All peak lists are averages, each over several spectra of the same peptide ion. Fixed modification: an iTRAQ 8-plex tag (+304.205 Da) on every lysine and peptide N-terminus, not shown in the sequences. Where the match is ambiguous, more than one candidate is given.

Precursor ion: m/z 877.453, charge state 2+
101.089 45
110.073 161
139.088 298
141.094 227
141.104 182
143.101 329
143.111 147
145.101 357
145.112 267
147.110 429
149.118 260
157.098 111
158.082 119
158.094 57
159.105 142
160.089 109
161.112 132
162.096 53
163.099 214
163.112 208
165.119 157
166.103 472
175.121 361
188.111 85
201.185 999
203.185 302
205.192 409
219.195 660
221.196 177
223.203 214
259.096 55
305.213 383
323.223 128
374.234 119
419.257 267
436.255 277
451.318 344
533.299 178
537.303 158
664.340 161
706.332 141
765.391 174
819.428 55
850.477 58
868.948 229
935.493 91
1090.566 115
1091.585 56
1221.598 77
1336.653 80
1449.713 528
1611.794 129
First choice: NNMTIGIGAGQMSR
How sure: very high
Chemical formula: C64[13C]7H124N23[15N]O23S2
Organism: Escherichia coli
Annotated peaks:
175.121  y1
706.332  y7
819.428  y8
1090.566  y11
1221.598  y12
419.257  b1
533.299  b2
664.340  b3
765.391  b4
935.493  b6
158.094  y1-NH3
868.948  parent-NH3(2+)
305.213  tag ion
1091.585  y11 iso1

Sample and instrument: The biological material was derived from Escherichia coli. Fragmentation | HCD.